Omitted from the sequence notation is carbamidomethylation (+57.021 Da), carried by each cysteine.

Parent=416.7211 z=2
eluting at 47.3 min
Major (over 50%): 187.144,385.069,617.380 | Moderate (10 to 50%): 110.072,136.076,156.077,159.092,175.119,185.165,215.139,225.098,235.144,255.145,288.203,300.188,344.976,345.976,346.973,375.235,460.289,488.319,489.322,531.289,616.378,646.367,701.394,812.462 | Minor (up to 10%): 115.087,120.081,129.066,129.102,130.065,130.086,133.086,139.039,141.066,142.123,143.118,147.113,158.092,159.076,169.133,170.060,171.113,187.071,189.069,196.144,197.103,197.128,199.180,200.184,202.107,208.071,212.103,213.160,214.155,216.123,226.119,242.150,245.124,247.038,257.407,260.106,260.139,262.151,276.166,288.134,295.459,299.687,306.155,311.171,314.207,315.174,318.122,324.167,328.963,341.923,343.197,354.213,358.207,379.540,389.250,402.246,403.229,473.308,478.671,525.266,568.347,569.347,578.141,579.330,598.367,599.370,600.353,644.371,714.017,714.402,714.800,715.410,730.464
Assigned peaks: [(175.119, "y1"), (288.203, "y2"), (402.246, "y3"), (531.289, "y4"), (644.371, "y5"), (701.394, "y6"), (189.069, "b2"), (158.092, "y1-NH3")]
ID: MGIENLR 90%
Mods: none; Theoretical neutral mass: 831.4273 Da; Backbone bonds with an ion: 6 of 6; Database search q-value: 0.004; Protein: phenylalanine--tRNA ligase (A0A0F7SWM0); Stretches of unproven order: none
Likely also present: TIQILSR/2 at m/z 415.76, with b2 215.139, y2 262.151, b3 343.197, y3 375.235, y4 488.319, y5 616.378

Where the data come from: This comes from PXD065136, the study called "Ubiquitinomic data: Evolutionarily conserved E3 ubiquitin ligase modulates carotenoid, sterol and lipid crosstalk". Source species: Phaffia rhodozyma. Sample conditions: strain: CBS 6938; genotype: wild type; material: cells; time: 12 h culture; extract: K-ε-GG ubiquitin remnant peptide enrichment. Proteolysis was carried out with trypsin. The spectra come from Q Exactive HF-X, and fragmentation was by HCD.